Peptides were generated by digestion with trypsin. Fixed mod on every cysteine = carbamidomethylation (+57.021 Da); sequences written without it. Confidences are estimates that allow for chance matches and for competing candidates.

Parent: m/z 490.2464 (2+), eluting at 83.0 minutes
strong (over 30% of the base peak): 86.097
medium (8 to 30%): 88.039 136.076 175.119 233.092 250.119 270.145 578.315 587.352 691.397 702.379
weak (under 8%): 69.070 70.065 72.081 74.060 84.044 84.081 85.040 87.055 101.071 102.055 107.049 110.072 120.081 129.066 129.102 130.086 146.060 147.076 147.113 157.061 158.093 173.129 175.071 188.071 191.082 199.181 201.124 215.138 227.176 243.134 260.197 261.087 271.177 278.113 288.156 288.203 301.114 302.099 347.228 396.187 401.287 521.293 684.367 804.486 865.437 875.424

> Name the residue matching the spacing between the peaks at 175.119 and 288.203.
Subtraction gives 113.084, which matches the residue mass of leucine or isoleucine (L/I) (113.084).

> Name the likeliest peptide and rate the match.
#1 NYDGEILR | 99%

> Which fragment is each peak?
175.119 [y1 +R] | 288.203 [y2 +L] | 401.287 [y3 +I] | 587.352 [y5 +GE] | 702.379 [y6 +D] | 865.437 [y7 +Y] | 278.113 [b2 +NY] | 158.093 [y1-NH3] | 271.177 [y2-NH3] | 684.367 [y6-H2O] | 261.087 [b2-NH3] | 87.055 [a1] | 250.119 [a2] | 199.181 [IL-CO internal] | 215.138 [EI-CO internal] | 227.176 [IL internal] | 243.134 [EI internal] | 302.099 [DGE internal] | 84.044 [E-H2O immonium] | 86.097 [L/I immonium] | 88.039 [D immonium] | 102.055 [E immonium] | 136.076 [Y immonium]

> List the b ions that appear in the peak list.
b2.

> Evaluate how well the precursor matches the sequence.
The error is +1.2 ppm relative to the theoretical m/z of 490.2458.

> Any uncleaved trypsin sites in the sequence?
None present.

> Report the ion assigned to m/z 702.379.
The ion observed at m/z 702.379 is y6. It represents the last 6 residues (DGEILR), charge 1+.